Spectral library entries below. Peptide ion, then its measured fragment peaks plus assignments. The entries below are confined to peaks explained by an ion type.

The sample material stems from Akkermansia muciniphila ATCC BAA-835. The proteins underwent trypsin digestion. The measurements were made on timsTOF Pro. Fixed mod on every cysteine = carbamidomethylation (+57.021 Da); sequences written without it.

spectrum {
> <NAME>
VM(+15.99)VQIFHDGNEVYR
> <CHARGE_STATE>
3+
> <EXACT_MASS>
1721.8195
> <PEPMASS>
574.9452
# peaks
(228.1321, 0.03) <int VQ>
(247.1117, 0.09) <b2>
(341.2147, 0.06) <int VQI>
(346.1794, 0.02) <b3>
(437.2433, 0.03) <y3>
(457.2078, 0.03) <b4-NH3>
(488.2869, 0.03) <int VQIF>
(495.2241, 0.13) <y8^2+>
(526.2751, 0.02) <int QIFH>
(559.7529, 0.02) <y9-H2O^2+>
(566.2823, 0.03) <y4>
(587.3169, 0.03) <b5>
(680.3192, 0.14) <y11-H2O^2+>
(689.3281, 0.15) <y11^2+>
(734.3925, 0.02) <b6>
(737.3536, 0.10) <y6>
(803.8618, 0.03) <y13-NH3^2+>
(852.3751, 0.10) <y7>
(972.4211, 0.02) <y8-NH3>
(989.4464, 0.05) <y8>
(1025.4756, 0.03) <b9-H2O>
(1136.5077, 0.26) <y9>
(1249.5836, 0.15) <y10>
(1476.7163, 0.98) <y12>
(1559.7469, 0.23) <y13-CH4SO>
(1623.7460, 0.46) <y13>
(1722.8177, 1.00) <parent>
}
Confidence: 99%

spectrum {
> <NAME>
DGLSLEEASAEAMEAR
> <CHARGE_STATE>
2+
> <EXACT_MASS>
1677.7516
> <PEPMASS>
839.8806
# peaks
(246.1581, 0.17) <y2>
(258.1406, 0.09) <a3>
(286.1451, 0.17) <b3>
(355.1608, 0.36) <b4-H2O>
(373.1715, 0.56) <b4>
(375.1997, 0.11) <y3>
(468.2137, 0.07) <y9^2+>
(468.2425, 0.51) <b5-H2O>
(506.2334, 0.43) <y4>
(577.2717, 0.49) <y5>
(597.2863, 0.31) <b6-H2O>
(615.2903, 0.37) <b6>
(653.8010, 0.16) <y12^2+>
(697.3133, 0.15) <y13^2+>
(706.3187, 0.38) <y6>
(726.3232, 0.13) <b7-H2O>
(744.3397, 0.50) <b7>
(777.3543, 0.39) <y7>
(797.3591, 0.14) <b8-H2O>
(815.3718, 0.43) <b8>
(846.3704, 0.10) <y8-H2O>
(864.3839, 1.00) <y8>
(884.3978, 0.21) <b9-H2O>
(902.4075, 0.13) <b9>
(935.4198, 0.75) <y9>
(955.4282, 0.18) <b10-H2O>
(1064.4686, 0.55) <y10>
(1102.4838, 0.12) <b11>
(1193.5187, 0.14) <y11>
(1678.7555, 0.75) <parent>
}
Confidence: 99%